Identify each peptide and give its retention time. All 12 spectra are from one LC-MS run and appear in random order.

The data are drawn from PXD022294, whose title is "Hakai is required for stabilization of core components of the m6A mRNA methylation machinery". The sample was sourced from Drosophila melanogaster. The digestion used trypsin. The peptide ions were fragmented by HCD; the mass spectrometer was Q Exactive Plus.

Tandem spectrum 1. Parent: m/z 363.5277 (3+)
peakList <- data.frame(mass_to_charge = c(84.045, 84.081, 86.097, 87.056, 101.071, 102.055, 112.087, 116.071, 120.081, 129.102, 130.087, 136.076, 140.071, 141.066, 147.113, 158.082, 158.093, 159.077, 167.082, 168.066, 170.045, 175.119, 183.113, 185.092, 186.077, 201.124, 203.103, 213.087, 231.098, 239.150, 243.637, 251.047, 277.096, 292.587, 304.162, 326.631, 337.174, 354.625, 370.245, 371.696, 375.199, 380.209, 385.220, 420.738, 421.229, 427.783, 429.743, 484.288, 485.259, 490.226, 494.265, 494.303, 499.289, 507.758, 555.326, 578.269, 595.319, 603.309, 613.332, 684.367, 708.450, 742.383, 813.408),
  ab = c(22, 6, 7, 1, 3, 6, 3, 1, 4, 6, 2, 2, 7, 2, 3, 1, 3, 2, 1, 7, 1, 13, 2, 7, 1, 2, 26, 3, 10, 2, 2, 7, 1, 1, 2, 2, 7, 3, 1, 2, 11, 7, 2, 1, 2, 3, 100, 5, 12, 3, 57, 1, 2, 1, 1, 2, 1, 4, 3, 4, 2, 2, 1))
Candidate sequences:
- TEVRLDAER (confidence 99%)
Interpreted peaks:
84.045 → immonium E-H2O
86.097 → immonium L/I
102.055 → immonium E
112.087 → immonium R-NH3
158.093 → y1-NH3
175.119 → y1
203.103 → a2
213.087 → b2-H2O
231.098 → b2
243.637 → b4 2+
304.162 → y2
371.696 → y6-NH3 2+
375.199 → y3
380.209 → y6 2+
385.220 → internal EVR
420.738 → y7-H2O 2+
421.229 → y7-NH3 2+
429.743 → y7 2+
484.288 → internal VRLD
485.259 → y8-H2O 2+
490.226 → y4
494.265 → y8 2+
603.309 → y5
742.383 → y6-NH3
Eluted at 47.0 min

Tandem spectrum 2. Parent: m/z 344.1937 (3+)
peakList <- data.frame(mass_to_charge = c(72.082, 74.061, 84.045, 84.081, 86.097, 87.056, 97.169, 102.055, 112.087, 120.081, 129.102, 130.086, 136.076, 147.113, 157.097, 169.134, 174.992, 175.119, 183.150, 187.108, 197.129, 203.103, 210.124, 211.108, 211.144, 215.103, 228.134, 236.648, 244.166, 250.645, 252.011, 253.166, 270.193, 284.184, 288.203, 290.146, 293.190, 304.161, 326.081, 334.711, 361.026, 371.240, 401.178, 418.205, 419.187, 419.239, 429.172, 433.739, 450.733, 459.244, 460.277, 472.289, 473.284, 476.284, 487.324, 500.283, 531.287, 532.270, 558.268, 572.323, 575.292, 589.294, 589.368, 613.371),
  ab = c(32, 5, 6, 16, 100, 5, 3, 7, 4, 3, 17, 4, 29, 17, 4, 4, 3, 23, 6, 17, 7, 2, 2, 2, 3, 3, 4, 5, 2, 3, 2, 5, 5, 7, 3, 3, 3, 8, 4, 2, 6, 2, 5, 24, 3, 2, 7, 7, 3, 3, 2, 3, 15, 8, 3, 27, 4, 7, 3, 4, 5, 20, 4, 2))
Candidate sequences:
- LRTEINER (confidence 99%)
Interpreted peaks:
74.061 → immonium T
84.045 → immonium E-H2O
86.097 → immonium L/I
87.056 → immonium N
102.055 → immonium E
112.087 → immonium R-NH3
175.119 → y1
250.645 → b4 2+
253.166 → b2-NH3
270.193 → b2
304.161 → y2
371.240 → b3
401.178 → y3-NH3
418.205 → y3
450.733 → y7-NH3 2+
459.244 → y7 2+
472.289 → a4
500.283 → b4
531.287 → y4
613.371 → b5
Eluted at 34.2 min

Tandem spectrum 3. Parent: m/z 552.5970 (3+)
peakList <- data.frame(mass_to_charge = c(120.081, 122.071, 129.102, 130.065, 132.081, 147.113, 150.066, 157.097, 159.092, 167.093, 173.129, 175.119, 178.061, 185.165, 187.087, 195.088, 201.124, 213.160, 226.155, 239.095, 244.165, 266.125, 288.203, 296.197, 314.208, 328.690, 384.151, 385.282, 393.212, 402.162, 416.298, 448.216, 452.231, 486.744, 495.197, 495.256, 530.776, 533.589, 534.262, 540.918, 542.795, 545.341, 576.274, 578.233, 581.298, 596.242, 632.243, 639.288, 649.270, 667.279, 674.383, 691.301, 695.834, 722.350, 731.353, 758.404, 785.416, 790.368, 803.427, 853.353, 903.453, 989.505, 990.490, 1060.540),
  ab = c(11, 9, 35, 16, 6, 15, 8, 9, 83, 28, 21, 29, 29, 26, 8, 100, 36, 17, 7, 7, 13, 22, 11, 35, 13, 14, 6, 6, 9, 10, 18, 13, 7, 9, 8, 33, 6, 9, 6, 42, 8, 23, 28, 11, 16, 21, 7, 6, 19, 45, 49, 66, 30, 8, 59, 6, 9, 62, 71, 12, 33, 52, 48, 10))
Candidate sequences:
- GHAGGDTAWEEEKLR (confidence 99%)
Interpreted peaks:
159.092 → immonium W
167.093 → a2
175.119 → y1
195.088 → b2
239.095 → b6-H2O 2+
266.125 → b3
288.203 → y2
328.690 → y5-H2O 2+
393.212 → y6-H2O 2+
416.298 → y3
486.744 → y7-NH3 2+
495.197 → b6
495.256 → y7 2+
530.776 → y8 2+
533.589 → y14 3+
545.341 → y4
578.233 → b7-H2O
581.298 → y9 2+
596.242 → b7
639.288 → a8
649.270 → b8-H2O
667.279 → b8
674.383 → y5
695.834 → y12 2+
722.350 → y13-H2O 2+
731.353 → y13 2+
785.416 → y6-H2O
803.427 → y6
853.353 → b9
989.505 → y7
1060.540 → y8
Likely interfering peptide: ISIVDQGSER, charge 2, m/z 552.29; its peaks: b2 201.124, b3 314.208, y4 448.216, y5 576.274, y6 691.301, y7 790.368, y8 903.453, y9 990.490
Eluted at 68.1 min

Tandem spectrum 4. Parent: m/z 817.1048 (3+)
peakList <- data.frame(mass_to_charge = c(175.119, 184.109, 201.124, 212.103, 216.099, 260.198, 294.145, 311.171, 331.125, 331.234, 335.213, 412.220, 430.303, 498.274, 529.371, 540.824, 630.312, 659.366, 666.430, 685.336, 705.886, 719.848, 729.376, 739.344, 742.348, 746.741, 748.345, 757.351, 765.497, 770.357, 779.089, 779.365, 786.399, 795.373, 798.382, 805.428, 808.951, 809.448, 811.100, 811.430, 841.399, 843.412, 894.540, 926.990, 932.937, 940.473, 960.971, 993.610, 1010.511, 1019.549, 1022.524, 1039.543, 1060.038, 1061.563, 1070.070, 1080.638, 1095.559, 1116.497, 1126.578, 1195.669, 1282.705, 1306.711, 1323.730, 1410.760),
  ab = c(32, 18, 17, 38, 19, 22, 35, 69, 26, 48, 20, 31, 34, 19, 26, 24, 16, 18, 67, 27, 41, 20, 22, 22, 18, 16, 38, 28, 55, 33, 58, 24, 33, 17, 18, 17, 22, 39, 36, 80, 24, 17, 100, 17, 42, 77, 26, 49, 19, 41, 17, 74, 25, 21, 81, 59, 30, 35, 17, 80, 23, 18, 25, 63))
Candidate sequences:
- NPVTGKDEVVSQDSVEVHVVALK (confidence 99%)
Interpreted peaks:
184.109 → a2
201.124 → internal VT
212.103 → b2
216.099 → internal SQ
260.198 → y2
294.145 → b3-NH3
311.171 → b3
331.125 → internal SQD
331.234 → y3
412.220 → b4
430.303 → y4
529.371 → y5
540.824 → y10 2+
666.430 → y6
685.336 → b13 2+
705.886 → y13 2+
719.848 → b14-H2O 2+
746.741 → y21 3+
765.497 → y7
779.089 → y22 3+
811.100 → precursor-H2O 3+
811.430 → precursor-NH3 3+
841.399 → b8
894.540 → y8
926.990 → y17 2+
940.473 → b9
960.971 → b18 2+
993.610 → y9
1010.511 → b19 2+
1019.549 → y19 2+
1022.524 → b10-NH3
1039.543 → b10
1060.038 → b20 2+
1061.563 → y20-NH3 2+
1070.070 → y20 2+
1080.638 → y10
1095.559 → b21 2+
1126.578 → b11
1195.669 → y11
1306.711 → y12-NH3
1323.730 → y12
1410.760 → y13
Eluted at 125.1 min

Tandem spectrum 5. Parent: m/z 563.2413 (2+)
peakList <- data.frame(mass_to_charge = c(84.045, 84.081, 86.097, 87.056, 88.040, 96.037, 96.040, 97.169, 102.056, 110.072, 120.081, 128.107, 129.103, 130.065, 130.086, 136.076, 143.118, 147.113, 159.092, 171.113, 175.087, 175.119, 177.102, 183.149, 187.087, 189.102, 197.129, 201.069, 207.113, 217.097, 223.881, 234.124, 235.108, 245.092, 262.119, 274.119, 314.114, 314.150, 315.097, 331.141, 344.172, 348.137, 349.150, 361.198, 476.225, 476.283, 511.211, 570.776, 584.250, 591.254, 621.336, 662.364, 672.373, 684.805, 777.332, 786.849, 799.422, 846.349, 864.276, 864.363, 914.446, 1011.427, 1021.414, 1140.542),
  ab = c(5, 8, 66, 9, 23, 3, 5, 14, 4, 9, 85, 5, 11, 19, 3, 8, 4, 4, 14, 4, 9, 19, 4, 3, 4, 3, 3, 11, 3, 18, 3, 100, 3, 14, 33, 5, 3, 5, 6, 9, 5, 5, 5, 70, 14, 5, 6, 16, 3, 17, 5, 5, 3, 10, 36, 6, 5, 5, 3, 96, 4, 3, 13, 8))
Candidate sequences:
- NFSWDDWR (confidence 99%)
Interpreted peaks:
87.056 → a1
88.040 → immonium D
120.081 → immonium F
159.092 → immonium W
175.119 → y1
207.113 → internal FS-CO
217.097 → internal FS-H2O
234.124 → a2
235.108 → internal FS
245.092 → b2-NH3
262.119 → b2
274.119 → internal SW
331.141 → b3-H2O
344.172 → y2-NH3
349.150 → b3
361.198 → y2
476.225 → y3
591.254 → y4
777.332 → y5
846.349 → y6-H2O
864.363 → y6
1011.427 → y7
Eluted at 153.2 min

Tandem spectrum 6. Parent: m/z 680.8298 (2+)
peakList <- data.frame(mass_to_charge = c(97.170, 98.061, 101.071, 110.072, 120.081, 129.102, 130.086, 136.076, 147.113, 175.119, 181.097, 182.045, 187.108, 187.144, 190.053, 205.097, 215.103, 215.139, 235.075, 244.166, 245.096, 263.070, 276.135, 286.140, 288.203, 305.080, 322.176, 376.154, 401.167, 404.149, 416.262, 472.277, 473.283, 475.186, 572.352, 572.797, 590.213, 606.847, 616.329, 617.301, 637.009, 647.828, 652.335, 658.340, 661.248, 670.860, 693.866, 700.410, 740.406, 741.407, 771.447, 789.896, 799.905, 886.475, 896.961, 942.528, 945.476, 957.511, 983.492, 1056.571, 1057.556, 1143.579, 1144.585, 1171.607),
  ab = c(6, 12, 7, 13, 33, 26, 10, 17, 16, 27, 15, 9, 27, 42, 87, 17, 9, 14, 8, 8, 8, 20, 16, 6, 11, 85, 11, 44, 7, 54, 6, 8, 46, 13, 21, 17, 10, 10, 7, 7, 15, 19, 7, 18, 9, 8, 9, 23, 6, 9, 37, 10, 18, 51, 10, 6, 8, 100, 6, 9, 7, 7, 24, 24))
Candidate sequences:
- [Acetyl]-M[Oxidation]DVADAQVGQLR (confidence 99%)
Interpreted peaks:
101.071 → immonium Q
175.119 → y1
187.108 → internal DV-CO
190.053 → b1
215.103 → internal DV
286.140 → internal DVA
288.203 → y2
305.080 → b2
376.154 → a3
401.167 → internal DVAD
404.149 → b3
416.262 → y3
473.283 → y4
475.186 → b4
572.352 → y5
590.213 → b5
661.248 → b6
700.410 → y6
771.447 → y7
886.475 → y8
957.511 → y9
1056.571 → y10
1171.607 → y11
Eluted at 112.7 min

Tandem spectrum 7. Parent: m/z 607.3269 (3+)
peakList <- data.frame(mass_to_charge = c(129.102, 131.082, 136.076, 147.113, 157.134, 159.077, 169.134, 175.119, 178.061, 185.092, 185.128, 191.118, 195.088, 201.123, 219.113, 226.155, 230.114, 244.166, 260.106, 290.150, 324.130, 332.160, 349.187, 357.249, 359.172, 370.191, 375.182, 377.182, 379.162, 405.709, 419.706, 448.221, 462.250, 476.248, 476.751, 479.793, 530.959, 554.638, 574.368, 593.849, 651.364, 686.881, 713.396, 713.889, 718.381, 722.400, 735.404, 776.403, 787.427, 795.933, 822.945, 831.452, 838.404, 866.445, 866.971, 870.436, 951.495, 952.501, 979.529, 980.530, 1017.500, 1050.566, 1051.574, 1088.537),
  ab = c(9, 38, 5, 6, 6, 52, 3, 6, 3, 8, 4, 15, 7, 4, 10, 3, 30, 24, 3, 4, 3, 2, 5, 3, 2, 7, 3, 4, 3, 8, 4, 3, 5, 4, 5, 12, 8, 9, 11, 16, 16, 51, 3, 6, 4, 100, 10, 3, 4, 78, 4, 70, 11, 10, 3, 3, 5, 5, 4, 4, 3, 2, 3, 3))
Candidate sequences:
- SAAFAADLDRLDKLSAR (confidence 99%)
Interpreted peaks:
131.082 → a2
159.077 → b2
175.119 → y1
191.118 → internal AF-CO
201.123 → internal LS
219.113 → internal AF
230.114 → b3
290.150 → internal AAF
349.187 → a4
359.172 → b4-H2O
377.182 → b4
448.221 → b5
479.793 → y8 2+
530.959 → y14 3+
554.638 → y15 3+
574.368 → y5
593.849 → y10 2+
651.364 → y11 2+
686.881 → y12 2+
713.396 → y13-H2O 2+
713.889 → y13-NH3 2+
722.400 → y13 2+
787.427 → y14-NH3 2+
795.933 → y14 2+
822.945 → y15-NH3 2+
831.452 → y15 2+
866.971 → y16 2+
Likely interfering peptide: GHEKDSLALMQSYLPK, charge 3, m/z 606.31; its peaks: y1 147.113, b2 195.088, y2 244.166, b3 324.130, y3 357.249, y6 735.404, b8 838.404, y7 866.445, b9 951.495, y8 979.529, y9 1050.566
Eluted at 144.0 min

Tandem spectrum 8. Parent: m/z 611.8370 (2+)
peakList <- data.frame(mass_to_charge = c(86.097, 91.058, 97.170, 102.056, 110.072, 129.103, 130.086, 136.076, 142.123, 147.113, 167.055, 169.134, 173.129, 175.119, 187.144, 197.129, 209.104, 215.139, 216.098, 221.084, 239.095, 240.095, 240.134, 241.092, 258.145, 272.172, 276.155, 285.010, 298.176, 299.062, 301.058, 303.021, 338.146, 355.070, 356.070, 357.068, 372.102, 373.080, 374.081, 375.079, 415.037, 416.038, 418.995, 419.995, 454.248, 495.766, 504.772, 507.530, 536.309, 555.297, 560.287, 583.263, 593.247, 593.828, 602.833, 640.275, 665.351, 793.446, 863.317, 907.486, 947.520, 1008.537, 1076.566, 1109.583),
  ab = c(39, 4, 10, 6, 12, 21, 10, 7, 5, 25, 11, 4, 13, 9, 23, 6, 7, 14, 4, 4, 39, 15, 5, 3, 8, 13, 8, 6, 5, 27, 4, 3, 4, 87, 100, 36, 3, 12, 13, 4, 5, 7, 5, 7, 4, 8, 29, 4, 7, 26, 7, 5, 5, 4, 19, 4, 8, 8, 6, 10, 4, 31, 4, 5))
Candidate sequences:
- LTTNKEFLEK (confidence 99%)
Interpreted peaks:
86.097 → immonium L/I
102.056 → immonium E
129.103 → y1-H2O
130.086 → y1-NH3
147.113 → y1
187.144 → a2
197.129 → b2-H2O
215.139 → b2
258.145 → y2-H2O
276.155 → y2
298.176 → b3-H2O
454.248 → y7 2+
495.766 → y8-H2O 2+
504.772 → y8 2+
536.309 → y4
555.297 → y9 2+
602.833 → precursor-H2O 2+
665.351 → y5
793.446 → y6
907.486 → y7
947.520 → b8
1008.537 → y8
1076.566 → b9
1109.583 → y9
Eluted at 65.5 min

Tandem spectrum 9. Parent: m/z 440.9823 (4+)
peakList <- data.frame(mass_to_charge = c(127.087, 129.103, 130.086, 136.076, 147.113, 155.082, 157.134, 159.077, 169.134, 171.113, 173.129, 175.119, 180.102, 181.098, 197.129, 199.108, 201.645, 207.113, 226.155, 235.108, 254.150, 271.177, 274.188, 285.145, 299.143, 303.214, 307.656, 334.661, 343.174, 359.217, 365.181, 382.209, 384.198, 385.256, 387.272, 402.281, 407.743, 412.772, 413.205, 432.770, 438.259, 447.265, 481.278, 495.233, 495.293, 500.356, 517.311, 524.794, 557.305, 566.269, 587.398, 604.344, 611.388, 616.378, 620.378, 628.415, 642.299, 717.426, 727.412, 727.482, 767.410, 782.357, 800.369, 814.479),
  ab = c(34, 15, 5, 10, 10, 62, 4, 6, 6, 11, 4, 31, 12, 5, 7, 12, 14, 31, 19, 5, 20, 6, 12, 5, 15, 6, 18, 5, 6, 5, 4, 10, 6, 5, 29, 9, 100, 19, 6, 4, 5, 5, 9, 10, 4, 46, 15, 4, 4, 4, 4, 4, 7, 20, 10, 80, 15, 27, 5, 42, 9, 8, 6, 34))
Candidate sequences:
- ATHGQFASFPTVDVKR (confidence 99%)
Interpreted peaks:
155.082 → b2-H2O
175.119 → y1
201.645 → y3 2+
303.214 → y2
359.217 → y6 2+
385.256 → y3-NH3
402.281 → y3
407.743 → y7 2+
413.205 → internal PTVD
481.278 → y8 2+
495.233 → b5
517.311 → y4
524.794 → y9 2+
616.378 → y5
642.299 → b6
717.426 → y6
782.357 → b8-H2O
800.369 → b8
814.479 → y7
Eluted at 105.7 min

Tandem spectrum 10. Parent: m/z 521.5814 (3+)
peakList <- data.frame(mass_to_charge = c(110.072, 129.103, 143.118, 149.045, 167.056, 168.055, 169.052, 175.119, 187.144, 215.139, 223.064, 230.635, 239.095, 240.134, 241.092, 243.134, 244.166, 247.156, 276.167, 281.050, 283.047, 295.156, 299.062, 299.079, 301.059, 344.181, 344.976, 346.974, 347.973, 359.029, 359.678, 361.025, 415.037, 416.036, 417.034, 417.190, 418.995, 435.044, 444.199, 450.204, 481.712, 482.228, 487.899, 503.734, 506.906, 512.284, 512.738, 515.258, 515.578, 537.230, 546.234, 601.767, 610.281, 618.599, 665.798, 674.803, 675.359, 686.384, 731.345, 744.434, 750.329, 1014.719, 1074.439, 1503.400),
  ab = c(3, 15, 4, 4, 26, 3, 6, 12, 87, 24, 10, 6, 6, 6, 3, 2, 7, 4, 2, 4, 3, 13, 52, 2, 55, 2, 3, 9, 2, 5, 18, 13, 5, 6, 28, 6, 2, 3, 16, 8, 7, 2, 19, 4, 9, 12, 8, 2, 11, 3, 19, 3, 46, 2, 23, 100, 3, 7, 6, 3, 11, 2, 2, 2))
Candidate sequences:
- TLEKEEDEERER (confidence 99%)
Interpreted peaks:
175.119 → y1
187.144 → a2
215.139 → b2
230.635 → y3 2+
243.134 → internal LE
295.156 → y4 2+
344.181 → b3
359.678 → y5 2+
417.190 → y6 2+
450.204 → y10 3+
481.712 → y7 2+
487.899 → y11 3+
515.578 → precursor-H2O 3+
537.230 → y8-H2O 2+
546.234 → y8 2+
601.767 → y9-NH3 2+
610.281 → y9 2+
665.798 → y10-H2O 2+
674.803 → y10 2+
731.345 → y11 2+
1074.439 → y8-NH3
Eluted at 23.7 min

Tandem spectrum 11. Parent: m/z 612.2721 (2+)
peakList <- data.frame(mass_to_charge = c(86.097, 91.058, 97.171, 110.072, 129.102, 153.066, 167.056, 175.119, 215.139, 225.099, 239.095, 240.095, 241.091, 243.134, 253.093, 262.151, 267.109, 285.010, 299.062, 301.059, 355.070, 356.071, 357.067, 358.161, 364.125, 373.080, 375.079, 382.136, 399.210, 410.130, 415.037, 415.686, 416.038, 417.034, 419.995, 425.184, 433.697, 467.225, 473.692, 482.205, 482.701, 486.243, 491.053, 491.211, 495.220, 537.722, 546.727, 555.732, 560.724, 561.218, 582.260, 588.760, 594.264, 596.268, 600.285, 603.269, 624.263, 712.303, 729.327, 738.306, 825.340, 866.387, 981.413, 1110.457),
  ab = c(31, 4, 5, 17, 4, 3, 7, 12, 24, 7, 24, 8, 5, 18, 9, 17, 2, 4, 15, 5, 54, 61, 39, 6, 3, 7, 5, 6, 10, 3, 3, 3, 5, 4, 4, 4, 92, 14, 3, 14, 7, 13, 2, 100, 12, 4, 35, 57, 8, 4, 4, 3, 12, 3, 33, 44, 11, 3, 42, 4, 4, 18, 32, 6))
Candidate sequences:
- IEDHENSHSR (confidence 99%)
Interpreted peaks:
86.097 → immonium L/I
110.072 → immonium H
175.119 → y1
215.139 → a2
225.099 → internal SH
243.134 → b2
253.093 → internal DH
262.151 → y2
267.109 → internal HE
358.161 → b3
364.125 → internal EDH-H2O
382.136 → internal EDH
399.210 → y3
425.184 → y7-NH3 2+
433.697 → y7 2+
467.225 → a4
482.205 → y8-H2O 2+
482.701 → y8-NH3 2+
486.243 → y4
491.211 → y8 2+
495.220 → b4
546.727 → y9-H2O 2+
555.732 → y9 2+
596.268 → a5
600.285 → y5
603.269 → precursor-H2O 2+
624.263 → b5
712.303 → y6-NH3
729.327 → y6
738.306 → b6
825.340 → b7
866.387 → y7
981.413 → y8
1110.457 → y9
Eluted at 9.7 min

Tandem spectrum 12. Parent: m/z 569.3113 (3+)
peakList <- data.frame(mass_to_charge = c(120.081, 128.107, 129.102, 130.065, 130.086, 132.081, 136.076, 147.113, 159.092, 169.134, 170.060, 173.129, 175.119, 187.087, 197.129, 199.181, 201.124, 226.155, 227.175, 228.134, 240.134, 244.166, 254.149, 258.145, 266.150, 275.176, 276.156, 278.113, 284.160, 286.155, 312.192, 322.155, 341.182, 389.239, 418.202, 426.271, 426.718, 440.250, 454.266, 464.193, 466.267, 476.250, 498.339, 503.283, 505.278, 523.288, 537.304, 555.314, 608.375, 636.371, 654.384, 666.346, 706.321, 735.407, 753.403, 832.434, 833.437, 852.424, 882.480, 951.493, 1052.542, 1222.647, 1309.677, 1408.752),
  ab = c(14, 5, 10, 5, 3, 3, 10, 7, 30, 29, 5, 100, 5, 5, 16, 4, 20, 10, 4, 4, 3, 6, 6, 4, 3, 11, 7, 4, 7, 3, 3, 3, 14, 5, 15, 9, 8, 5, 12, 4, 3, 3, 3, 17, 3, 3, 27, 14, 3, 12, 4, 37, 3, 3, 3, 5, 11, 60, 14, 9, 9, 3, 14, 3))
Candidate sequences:
- SIPVSGLTVWYNLEK (confidence 99%)
Interpreted peaks:
129.102 → y1-H2O
130.086 → y1-NH3
136.076 → immonium Y
147.113 → y1
159.092 → immonium W
169.134 → internal PV-CO
173.129 → a2
197.129 → internal PV
201.124 → b2
228.134 → internal NL
258.145 → y2-H2O
266.150 → internal PVS-H2O
276.156 → y2
278.113 → internal YN
284.160 → internal PVS
286.155 → internal VW
341.182 → internal PVSG
389.239 → y3
418.202 → y6-NH3 2+
426.718 → y6 2+
454.266 → internal PVSGL
464.193 → internal WYN
466.267 → b5-H2O
476.250 → y7 2+
503.283 → y4
523.288 → b6-H2O
555.314 → internal PVSGLT
636.371 → b7-H2O
654.384 → b7
666.346 → y5
753.403 → y13 2+
852.424 → y6
951.493 → y7
1052.542 → y8
1222.647 → y10
1309.677 → y11
1408.752 → y12
Eluted at 205.4 min